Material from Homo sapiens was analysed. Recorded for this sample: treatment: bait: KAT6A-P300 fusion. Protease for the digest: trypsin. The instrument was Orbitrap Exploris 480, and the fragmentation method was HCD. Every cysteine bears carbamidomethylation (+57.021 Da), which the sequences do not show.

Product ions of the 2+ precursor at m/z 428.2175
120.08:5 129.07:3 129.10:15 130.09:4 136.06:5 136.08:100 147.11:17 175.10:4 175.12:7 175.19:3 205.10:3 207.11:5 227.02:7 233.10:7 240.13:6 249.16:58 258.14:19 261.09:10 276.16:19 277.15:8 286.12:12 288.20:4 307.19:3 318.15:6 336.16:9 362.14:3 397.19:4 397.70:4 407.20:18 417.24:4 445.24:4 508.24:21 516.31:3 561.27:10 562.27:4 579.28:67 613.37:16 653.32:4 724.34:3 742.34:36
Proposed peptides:
* LYATMEK, probability 99%
Formula: C38H62N8O12S | Calculated monoisotopic mass: 854.4208 Da | Mass error: -0.4 ppm | Backbone bonds with an ion: 6 of 6 | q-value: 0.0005 | Observed mass: 854.420 Da | Order not shown by the fragments: none
Peak assignments: 129.10 y1-H2O, 130.09 y1-NH3, 136.08 imm. Y, 147.11 y1, 205.10 internal-TM-CO, 233.10 internal-TM, 249.16 a2, 258.14 y2-H2O, 261.09 internal-ME, 276.16 y2, 277.15 b2, 318.15 internal-YAT-H2O, 336.16 internal-YAT, 362.14 internal-TME, 407.20 y3, 508.24 y4, 561.27 y5-H2O, 562.27 b5-H2O, 579.28 y5, 724.34 y6-H2O, 742.34 y6